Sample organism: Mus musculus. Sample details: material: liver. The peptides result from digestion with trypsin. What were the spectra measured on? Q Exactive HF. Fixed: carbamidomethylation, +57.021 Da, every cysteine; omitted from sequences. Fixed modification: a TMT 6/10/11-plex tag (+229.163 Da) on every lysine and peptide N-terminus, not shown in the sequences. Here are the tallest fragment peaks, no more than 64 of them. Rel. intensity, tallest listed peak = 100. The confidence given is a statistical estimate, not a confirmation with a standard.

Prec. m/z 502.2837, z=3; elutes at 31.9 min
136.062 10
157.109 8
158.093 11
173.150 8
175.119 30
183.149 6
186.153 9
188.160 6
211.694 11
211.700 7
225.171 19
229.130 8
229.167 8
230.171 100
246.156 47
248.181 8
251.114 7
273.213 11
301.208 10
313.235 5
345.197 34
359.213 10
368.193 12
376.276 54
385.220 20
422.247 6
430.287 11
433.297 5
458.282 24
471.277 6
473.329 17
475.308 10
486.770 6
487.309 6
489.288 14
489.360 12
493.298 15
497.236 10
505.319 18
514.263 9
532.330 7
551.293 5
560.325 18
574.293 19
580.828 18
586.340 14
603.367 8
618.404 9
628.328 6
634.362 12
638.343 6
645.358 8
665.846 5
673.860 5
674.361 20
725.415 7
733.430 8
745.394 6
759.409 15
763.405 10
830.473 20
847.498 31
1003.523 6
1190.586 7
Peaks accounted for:
376.276 → y1+ +K
505.319 → y2+ +E
634.362 → y3+ +E
763.405 → y4+ +E
580.828 → y7++ +IQR
345.197 → b1+ +D
458.282 → b2+ +I
586.340 → b3+ +Q
487.309 → y2-H2O+
745.394 → y4-H2O+
725.415 → b4-NH3+
430.287 → a2+
230.171 → tag ion
Peptide candidates:
  DIQREEEK | confident, 99%
Formula: C58[13C]8H111N15[15N]2O22
Monoisotopic mass: 1503.8299 Da
Error: -0.4 ppm
Bonds covered: 7 of 7
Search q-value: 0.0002
Taxon: Mus musculus